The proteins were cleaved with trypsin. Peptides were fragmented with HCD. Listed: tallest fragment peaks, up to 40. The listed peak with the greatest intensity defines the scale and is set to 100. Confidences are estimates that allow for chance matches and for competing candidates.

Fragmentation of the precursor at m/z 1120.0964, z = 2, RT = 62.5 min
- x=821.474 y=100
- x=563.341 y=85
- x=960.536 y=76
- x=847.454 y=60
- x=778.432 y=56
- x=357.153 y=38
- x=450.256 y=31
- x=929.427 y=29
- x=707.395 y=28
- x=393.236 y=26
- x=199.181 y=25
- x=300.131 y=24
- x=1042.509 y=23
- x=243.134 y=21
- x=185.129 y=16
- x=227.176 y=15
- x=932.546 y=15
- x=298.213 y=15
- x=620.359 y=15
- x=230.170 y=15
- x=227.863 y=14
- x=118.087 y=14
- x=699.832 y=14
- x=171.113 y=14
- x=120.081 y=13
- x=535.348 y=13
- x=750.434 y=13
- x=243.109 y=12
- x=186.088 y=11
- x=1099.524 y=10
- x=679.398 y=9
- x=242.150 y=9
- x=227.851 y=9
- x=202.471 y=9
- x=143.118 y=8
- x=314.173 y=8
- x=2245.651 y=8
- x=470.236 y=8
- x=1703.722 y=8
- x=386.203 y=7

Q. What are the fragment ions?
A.
118.087 y1 +V
393.236 b1 +(tmt)-Y
450.256 b2 +G
563.341 b3 +I
620.359 b4 +G
707.395 b5 +S
778.432 b6 +A
929.427 b7 +C(triox)
1042.509 b8 +I
1099.524 b9 +G
171.113 y2-18
535.348 a3
679.398 a5
750.434 a6
242.150 int. GIA
243.109 int. GGQ
298.213 int. IAL
300.131 int. GGGQ
314.173 int. LEA
230.170 intact tag

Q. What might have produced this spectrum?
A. (tmt)-YGIGSAC(triox)IGGGQGIALLLEAV
Chance of being right: 90%
Other contenders: none in contention

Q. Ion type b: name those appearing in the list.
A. b1, b2, b3, b4, b5, b6, b7, b8 and b9.

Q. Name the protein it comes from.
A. HL08109p (Acaa, Q9VL70), residues 378 to 398.